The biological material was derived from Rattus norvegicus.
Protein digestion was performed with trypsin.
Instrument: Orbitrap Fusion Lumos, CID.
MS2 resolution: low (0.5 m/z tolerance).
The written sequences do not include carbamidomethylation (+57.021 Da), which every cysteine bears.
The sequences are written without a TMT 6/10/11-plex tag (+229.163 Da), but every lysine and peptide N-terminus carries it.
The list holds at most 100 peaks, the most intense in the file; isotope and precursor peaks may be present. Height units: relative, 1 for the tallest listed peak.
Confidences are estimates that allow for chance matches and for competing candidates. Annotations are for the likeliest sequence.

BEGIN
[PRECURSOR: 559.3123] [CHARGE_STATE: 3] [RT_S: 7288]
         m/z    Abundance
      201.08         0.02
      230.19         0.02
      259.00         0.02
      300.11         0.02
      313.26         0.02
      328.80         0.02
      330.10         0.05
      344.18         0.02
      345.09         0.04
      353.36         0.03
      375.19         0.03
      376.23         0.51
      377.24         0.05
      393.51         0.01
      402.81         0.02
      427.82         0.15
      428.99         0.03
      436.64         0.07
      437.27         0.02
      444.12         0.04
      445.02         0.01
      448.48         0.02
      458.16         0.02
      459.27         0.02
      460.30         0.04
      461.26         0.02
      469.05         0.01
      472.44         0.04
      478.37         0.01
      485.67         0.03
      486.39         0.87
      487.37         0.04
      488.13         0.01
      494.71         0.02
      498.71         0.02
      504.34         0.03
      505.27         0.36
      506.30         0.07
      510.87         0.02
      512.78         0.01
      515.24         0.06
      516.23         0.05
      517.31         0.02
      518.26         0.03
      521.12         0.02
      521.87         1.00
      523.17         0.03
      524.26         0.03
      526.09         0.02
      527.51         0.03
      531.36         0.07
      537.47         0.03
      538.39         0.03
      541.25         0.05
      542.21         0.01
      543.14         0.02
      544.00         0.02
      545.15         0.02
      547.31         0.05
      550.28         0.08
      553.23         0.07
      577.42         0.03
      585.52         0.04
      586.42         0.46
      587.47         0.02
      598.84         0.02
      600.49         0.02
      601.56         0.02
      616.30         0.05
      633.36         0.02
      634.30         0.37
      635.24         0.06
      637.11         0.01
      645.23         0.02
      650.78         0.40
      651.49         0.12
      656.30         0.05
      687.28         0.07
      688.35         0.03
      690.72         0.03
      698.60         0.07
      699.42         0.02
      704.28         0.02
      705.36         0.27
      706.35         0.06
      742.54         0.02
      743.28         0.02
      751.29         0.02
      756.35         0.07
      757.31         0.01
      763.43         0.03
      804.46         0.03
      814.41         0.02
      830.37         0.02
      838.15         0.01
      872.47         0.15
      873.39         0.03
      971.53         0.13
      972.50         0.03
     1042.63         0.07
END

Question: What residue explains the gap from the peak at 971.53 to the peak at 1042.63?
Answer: Gap of 71.10 observed, consistent with residue mass 71.04 for alanine (A).

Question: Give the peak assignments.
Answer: y1 at 376.23; y2 at 505.27; y3 at 634.30; y4 at 705.36; y5 at 804.46; b5 at 656.30; b7 at 872.47; b8 at 971.53; b8^2 at 486.39; b9 at 1042.63; b9^2 at 521.87; b10^2 at 586.42; b11^2 at 650.78; y3-H2O at 616.30; b7-H2O^2 at 427.82; y1+i at 377.24; y2+i at 506.30; y3+i at 635.24; y4+i at 706.35; b7+i at 873.39; b8+i at 972.50

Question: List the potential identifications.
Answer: GANIASEVAEEK (confident, 99%)

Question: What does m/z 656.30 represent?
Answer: m/z 656.30: b5, the first 5 residues (GANIA), charge 1+.

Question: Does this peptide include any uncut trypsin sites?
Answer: None.